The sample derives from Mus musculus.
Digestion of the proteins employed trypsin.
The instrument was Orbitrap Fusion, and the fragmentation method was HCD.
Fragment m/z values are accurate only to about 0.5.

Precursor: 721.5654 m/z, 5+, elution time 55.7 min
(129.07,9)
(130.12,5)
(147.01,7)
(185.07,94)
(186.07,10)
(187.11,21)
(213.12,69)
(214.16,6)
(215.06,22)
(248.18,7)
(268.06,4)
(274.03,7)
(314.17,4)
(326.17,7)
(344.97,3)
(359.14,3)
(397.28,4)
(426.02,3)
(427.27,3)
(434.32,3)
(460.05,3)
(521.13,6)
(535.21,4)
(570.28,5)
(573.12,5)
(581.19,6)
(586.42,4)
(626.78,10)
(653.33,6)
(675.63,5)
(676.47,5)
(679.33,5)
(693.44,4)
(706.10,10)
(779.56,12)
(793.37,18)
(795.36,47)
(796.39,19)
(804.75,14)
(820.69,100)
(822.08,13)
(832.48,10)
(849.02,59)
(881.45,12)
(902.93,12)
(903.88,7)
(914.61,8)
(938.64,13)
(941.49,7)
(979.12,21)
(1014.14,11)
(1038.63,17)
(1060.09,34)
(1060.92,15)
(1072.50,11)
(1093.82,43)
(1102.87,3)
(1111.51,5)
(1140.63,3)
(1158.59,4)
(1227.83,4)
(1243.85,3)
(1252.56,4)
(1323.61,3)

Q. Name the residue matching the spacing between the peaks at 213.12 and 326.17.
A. They sit 113.05 apart, and that matches leucine or isoleucine (L/I) (residue mass 113.08).

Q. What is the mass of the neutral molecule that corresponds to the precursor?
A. Evaluating 5 × (m/z − 1.00728) gives 3602.791 Da.

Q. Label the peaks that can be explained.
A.
147.01  y1 +K
248.18  y2 +T
434.32  y4 +SV
793.37  y7 +PDM(ox)
397.28  y7^2+
914.61  y16^2+
1014.14  y18^2+ +AQ
676.47  y18^3+
1227.83  y22^2+
902.93  y24^3+ +DH
1060.09  y29^3+
1093.82  y30^3+ +T
213.12  b2 +IV
326.17  b3 +I
427.27  b4 +T
129.07  y1-H2O
679.33  y6-NH3
185.07  a2

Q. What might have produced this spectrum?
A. IVITGDADIDHDQALAQAIKEAKEQHPDM(ox)SVTK
Confidence: very high, 99%
Also possible: none in contention